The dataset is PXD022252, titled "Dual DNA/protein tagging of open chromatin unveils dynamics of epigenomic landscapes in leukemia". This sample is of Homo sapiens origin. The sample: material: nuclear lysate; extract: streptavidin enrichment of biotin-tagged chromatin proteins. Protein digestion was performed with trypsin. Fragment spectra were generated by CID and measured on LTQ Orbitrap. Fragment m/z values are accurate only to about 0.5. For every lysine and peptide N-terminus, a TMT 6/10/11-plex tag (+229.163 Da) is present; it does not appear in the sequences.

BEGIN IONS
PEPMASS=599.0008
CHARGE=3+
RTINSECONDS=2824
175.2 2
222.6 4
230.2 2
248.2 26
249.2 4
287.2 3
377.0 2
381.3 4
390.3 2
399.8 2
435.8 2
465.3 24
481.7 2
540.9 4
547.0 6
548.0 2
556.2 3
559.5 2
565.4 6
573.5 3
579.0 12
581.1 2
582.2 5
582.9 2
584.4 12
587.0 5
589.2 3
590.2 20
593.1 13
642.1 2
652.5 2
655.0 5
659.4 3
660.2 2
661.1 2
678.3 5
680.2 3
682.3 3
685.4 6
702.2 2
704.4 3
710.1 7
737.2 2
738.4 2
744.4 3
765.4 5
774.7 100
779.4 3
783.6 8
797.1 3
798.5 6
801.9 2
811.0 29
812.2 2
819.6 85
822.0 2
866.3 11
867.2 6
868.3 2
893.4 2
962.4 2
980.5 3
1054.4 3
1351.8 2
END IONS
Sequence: FTSLTGGSLEELRR 99%
Theoretical neutral mass: 1793.9839 Da
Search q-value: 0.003
Observed mass: 1793.981 Da
Peptide ends: one end was not made by the enzyme
Residues the ladder does not order: G6-S8, L9-E10, L12-R13
Fragment assignments: 175.2: y1 | 222.6: y3(2+) | 287.2: y4(2+) | 556.2: y4-17 | 565.4: b3 | 573.5: y4 | 593.1: precursor-18(3+) | 659.4: y12(2+) | 678.3: b4 | 685.4: y5-17 | 710.1: y13(2+) | 779.4: b5 | 798.5: y6-17 | 811.0: b13(2+) | 980.5: b8 | 1351.8: b11